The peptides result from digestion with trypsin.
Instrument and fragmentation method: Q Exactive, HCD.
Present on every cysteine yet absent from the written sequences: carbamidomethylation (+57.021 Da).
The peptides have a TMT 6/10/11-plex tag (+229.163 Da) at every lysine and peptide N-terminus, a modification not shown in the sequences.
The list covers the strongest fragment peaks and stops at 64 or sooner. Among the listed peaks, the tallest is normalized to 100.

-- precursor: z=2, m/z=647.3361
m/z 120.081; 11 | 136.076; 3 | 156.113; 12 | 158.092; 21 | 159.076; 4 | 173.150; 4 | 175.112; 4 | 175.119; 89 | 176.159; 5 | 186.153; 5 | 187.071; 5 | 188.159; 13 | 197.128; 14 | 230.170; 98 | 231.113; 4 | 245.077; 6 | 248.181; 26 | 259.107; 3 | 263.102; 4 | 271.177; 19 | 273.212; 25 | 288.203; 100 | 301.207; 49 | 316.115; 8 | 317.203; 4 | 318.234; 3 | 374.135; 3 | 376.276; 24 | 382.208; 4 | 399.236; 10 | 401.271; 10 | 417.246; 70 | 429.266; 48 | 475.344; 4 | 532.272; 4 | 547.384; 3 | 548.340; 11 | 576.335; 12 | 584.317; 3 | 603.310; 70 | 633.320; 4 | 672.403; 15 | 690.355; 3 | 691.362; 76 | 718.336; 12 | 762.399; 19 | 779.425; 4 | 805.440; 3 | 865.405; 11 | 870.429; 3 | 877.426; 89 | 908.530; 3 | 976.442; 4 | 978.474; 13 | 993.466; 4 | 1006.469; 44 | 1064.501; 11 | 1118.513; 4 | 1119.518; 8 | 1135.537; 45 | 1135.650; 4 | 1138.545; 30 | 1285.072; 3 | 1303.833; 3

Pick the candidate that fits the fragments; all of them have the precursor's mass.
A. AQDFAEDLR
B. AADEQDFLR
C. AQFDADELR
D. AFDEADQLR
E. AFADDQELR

Choice C, AQFDADELR. Count the b and y ions that match: 11 for A, 5 for B, 15 for C, 5 for D and 7 for E.

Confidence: very strong, 99%
Ions assigned:
ion	m/z
imm F	120.081
y1-NH3	158.092
int DA-CO	159.076
y1	175.119
int DA	187.071
intact tag	230.170
int DE	245.077
int FD	263.102
y2-NH3	271.177
a1	273.212
y2	288.203
b1	301.207
int ADE	316.115
y3-H2O	399.236
a2	401.271
y3	417.246
b2	429.266
y4	532.272
a3	548.340
b3	576.335
y5	603.310
b4	691.362
y6	718.336
b5	762.399
y7	865.405
b6	877.426
y8-NH3	976.442
a7	978.474
y8	993.466
b7	1006.469